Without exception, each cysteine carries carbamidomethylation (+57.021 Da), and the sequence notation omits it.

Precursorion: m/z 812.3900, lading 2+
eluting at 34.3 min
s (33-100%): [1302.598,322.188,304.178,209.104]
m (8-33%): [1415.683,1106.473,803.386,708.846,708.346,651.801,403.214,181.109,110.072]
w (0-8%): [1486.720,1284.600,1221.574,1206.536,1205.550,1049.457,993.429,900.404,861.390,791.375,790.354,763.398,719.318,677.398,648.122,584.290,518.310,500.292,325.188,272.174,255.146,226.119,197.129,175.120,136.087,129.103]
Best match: HALPVGGMAAGSGDMPR, 99%
Modifications: none
Molecular formula: C67H110N22O21S2
Precursor mass error: -0.2 ppm
Intensity explained: 95%
From protein: T-complex protein 11-like protein 1 (TCP11L1, Q9NUJ3)
Position in protein: 282-298
Protein's organism: Homo sapiens
Neutral mass: 1622.765 Da
Order not fixed by the main ion series: G7-M8, G11-D14
Assigned peaks: 175.12 is y1, 272.17 is y2, 403.21 is y3, 719.32 is y7, 790.35 is y8, 861.39 is y9, 1049.46 is y11, 1106.47 is y12, 1205.55 is y13, 1302.60 is y14, 651.80 is y14++, 1415.68 is y15, 708.35 is y15++, 1486.72 is y16, 209.10 is b2, 322.19 is b3, 518.31 is b5, 763.40 is b8, 1221.57 is b14, 255.15 is y2-NH3, 304.18 is b3-H2O, 181.11 is a2, 803.39 is precursor-H2O++, 197.13 is internal PV, 110.07 is H immonium, 708.85 is y15++ iso1

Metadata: Organism: Homo sapiens. Digestion enzyme: trypsin. The experiment used HCD for fragmentation.